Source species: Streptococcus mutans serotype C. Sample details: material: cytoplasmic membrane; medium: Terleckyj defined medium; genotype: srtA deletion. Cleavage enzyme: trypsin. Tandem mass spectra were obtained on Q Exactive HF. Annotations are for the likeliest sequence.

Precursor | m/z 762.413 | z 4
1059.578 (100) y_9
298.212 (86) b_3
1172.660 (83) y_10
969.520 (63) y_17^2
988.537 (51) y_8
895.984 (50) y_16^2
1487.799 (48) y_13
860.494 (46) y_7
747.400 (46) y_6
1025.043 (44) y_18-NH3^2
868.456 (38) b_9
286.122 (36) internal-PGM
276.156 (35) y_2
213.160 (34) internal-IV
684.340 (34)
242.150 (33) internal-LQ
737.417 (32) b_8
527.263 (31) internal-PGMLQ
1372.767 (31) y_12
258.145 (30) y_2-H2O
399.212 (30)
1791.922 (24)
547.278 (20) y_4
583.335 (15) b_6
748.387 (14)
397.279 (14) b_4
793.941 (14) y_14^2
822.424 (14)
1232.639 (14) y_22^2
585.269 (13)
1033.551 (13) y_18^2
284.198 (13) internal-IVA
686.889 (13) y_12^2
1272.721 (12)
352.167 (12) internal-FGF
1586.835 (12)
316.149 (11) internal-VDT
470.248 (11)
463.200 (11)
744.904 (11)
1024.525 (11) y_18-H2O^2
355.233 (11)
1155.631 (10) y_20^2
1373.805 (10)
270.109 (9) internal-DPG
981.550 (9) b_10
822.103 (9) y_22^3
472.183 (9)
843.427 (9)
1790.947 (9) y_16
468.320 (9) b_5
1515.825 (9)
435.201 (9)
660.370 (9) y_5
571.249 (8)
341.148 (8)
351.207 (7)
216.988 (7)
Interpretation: AIIVADPGMLQFGFVDTVLAQLSLRDEK
Probability correct: 99%
Not ruled out: -
Modifications: none | Theoretical neutral mass: 3045.6209 Da | Backbone bonds with an ion: 20 of 27 | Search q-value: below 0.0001 | Protein: Aldehyde-alcohol dehydrogenase (adhE, A0AAX1K2M4) | Residues: 491-518 | Taxon: Streptococcus mutans | Order taken from the database: A1-I3, P7-G8, G13-F14, T17-V18, R25-D26, E27-K28